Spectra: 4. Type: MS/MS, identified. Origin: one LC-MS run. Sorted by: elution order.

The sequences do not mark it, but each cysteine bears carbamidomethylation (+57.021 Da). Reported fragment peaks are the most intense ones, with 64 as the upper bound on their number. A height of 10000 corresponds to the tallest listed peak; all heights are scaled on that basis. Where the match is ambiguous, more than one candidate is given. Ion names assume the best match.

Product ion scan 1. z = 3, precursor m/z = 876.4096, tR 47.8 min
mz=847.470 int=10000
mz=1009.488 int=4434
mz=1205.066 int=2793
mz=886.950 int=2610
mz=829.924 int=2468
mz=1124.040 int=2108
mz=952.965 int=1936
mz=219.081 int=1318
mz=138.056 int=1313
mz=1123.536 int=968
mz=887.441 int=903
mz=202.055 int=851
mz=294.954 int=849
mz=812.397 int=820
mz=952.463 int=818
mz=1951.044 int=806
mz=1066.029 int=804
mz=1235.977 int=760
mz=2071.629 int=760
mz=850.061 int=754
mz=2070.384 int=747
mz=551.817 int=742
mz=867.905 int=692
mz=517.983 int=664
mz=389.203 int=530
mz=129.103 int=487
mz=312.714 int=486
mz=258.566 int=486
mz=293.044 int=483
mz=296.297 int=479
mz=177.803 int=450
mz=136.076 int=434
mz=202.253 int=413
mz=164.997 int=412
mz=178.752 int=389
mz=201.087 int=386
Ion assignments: 829.924 (y15(2+)); 886.950 (y16(2+) +N); 952.463 (y17(2+) +M); 1009.488 (y18(2+) +N); 1066.029 (y19(2+) +L); 1123.536 (y20(2+) +D); 1205.066 (y21(2+) +Y); 219.081 (b2 +AM[Oxidation]); 136.076 (immonium Y); 1124.040 (y20(2+) 13C)
Top candidate: AM[Oxidation]YDLNMNGPSNSDFTNPLTRPR (0.90)
Mods: oxidation on M2 | Mass error: +6.3 ppm | Explained intensity: 40% | Cleavages seen: 7 of 22 | Protein's organism: Homo sapiens | Order not shown by the fragments: A1-M2, G9-R23

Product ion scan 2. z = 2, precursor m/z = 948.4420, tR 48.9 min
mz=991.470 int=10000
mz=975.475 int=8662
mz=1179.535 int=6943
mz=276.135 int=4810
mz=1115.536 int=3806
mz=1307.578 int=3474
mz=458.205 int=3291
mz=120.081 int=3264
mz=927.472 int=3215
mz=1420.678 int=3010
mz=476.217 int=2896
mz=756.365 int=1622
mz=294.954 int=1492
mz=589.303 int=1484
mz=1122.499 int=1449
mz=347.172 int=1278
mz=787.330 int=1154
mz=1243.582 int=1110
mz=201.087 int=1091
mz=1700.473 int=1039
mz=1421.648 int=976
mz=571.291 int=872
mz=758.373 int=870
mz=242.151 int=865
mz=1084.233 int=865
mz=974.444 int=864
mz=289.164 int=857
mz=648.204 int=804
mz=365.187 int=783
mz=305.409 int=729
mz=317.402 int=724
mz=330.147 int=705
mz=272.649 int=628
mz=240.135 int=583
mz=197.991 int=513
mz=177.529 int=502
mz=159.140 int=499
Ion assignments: 289.164 (y2 +NR); 991.470 (y9); 1179.535 (y11 +GM); 1420.678 (y13 +LQ); 201.087 (b2 +EA); 476.217 (b4 +FQ); 589.303 (b5 +L); 927.472 (y9-CH4SO); 974.444 (y9-NH3); 1115.536 (y11-CH4SO); 330.147 (b3-H2O); 458.205 (b4-H2O); 571.291 (b5-H2O); 242.151 (internal QL); 276.135 (internal FQ); 347.172 (internal AFQ); 120.081 (immonium F)
Top candidate: EAFQLQGMPNSSGLM[Oxidation]NR (0.90)
Mods: oxidation on M15 | Mass error: +1.5 ppm | Explained intensity: 63% | Cleavages seen: 6 of 16 | Protein's organism: Homo sapiens | Order not shown by the fragments: E1-A2, F3-Q4, G7-M8, P9-M15, N16-R17

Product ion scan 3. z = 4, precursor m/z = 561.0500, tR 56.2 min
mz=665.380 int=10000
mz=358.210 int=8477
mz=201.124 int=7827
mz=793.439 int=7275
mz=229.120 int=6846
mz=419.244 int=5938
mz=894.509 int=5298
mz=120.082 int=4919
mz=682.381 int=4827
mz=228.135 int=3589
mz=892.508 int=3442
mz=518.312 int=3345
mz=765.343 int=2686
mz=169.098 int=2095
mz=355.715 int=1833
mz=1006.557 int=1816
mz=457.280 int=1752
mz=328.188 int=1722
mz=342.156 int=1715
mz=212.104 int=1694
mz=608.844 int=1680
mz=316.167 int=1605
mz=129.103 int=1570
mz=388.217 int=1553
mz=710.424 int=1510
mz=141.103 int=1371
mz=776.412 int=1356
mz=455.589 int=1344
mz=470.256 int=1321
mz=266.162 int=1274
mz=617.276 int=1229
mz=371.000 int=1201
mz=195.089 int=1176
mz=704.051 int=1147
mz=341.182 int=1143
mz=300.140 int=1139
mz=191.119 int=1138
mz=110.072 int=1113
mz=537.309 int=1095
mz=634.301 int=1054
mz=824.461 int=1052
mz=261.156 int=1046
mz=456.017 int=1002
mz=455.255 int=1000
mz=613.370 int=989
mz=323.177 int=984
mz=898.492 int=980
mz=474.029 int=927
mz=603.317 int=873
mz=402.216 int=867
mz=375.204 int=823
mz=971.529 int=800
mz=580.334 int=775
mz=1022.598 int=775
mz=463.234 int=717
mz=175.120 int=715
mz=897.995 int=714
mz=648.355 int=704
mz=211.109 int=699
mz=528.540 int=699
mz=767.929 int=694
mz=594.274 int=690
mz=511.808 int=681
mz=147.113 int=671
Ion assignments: 147.113 (y1 +K); 261.156 (y2 +N); 358.210 (y3 +P); 457.280 (y4 +V); 613.370 (y6 +GV); 710.424 (y7 +P); 355.715 (y7(2+)); 894.509 (y9 +PS); 1022.598 (y10 +K); 511.808 (y10(2+)); 580.334 (y11(2+) +H); 608.844 (y12(2+) +G); 682.381 (y13(2+) +F); 455.255 (y13(3+)); 824.461 (y16(2+) +NGI); 897.995 (y17(2+) +F); 971.529 (y18(2+) +F); 704.051 (y20(3+) +PA); 300.140 (b3 +MPA); 594.274 (b5 +FF); 765.343 (b7 +NG); 129.103 (y1-H2O); 341.182 (y3-NH3); 316.167 (internal PAF); 342.156 (internal FGH); 375.204 (internal GIFG); 463.234 (internal PAFF); 470.256 (internal FGHK); 537.309 (internal PSPGVV); 634.301 (internal PAFFNG); 110.072 (immonium H); 120.082 (immonium F); 455.589 (y13(3+) 13C); 898.492 (y17(2+) 13C)
Top candidate: MPAFFNGIFGHKPSPGVVPNK (0.99)
Mods: none | Mass error: +6.4 ppm | Explained intensity: 44% | Cleavages seen: 16 of 20 | Protein's organism: Homo sapiens | Order not shown by the fragments: P2-A3, N6-G7, P13-S14, G16-V17

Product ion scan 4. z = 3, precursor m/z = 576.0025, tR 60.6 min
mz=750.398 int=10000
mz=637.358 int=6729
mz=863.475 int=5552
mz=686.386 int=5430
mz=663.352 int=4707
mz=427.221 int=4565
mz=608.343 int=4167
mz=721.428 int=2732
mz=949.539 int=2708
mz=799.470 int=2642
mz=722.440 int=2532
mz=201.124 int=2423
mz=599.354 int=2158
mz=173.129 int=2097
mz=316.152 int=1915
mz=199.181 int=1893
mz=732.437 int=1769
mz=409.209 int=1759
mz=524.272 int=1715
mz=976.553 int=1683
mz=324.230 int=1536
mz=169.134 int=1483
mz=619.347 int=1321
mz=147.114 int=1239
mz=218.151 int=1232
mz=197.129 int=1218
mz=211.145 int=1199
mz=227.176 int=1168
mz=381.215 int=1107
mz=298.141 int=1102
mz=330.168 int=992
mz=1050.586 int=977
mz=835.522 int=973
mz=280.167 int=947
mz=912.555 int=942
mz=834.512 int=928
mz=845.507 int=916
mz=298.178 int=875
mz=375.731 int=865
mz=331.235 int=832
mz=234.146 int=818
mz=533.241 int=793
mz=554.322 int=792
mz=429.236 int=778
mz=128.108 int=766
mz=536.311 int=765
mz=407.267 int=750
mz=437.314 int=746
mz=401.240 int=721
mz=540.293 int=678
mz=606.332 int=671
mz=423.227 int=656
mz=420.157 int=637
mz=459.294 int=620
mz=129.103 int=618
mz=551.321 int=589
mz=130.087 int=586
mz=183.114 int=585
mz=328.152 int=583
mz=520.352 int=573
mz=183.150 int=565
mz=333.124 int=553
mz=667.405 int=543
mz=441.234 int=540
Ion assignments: 147.114 (y1 +K); 218.151 (y2 +A); 331.235 (y3 +L); 459.294 (y4 +Q); 606.332 (y5 +M[Oxidation]); 663.352 (y6 +G); 863.475 (y8 +LS); 976.553 (y9 +L); 197.129 (b2 +PV); 298.178 (b3 +T); 427.221 (b4 +E); 524.272 (b5 +P); 637.358 (b6 +L); 129.103 (y1-H2O); 130.087 (y1-NH3); 201.124 (y2-NH3); 599.354 (y6-CH4SO); 686.386 (y7-CH4SO); 799.470 (y8-CH4SO); 912.555 (y9-CH4SO); 280.167 (b3-H2O); 409.209 (b4-H2O); 619.347 (b6-H2O); 732.437 (b7-H2O); 169.134 (a2); 183.150 (internal PL-CO); 199.181 (internal LL-CO); 211.145 (internal PL); 227.176 (internal LL); 324.230 (internal PLL); 328.152 (internal TEP); 330.168 (internal VTE); 333.124 (internal GM[Oxidation]Q); 420.157 (internal SGM[Oxidation]Q); 437.314 (internal PLLL); 441.234 (internal TEPL)
Top candidate: PVTEPLLLLSGM[Oxidation]QLAK (0.99)
Mods: oxidation on M12 | Mass error: +6.4 ppm | Explained intensity: 60% | Cleavages seen: 13 of 15 | Protein's organism: Homo sapiens | Order not shown by the fragments: P1-V2, L9-S10

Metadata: Species sampled: Homo sapiens. Digestion of the proteins employed trypsin. Fragmentation | HCD.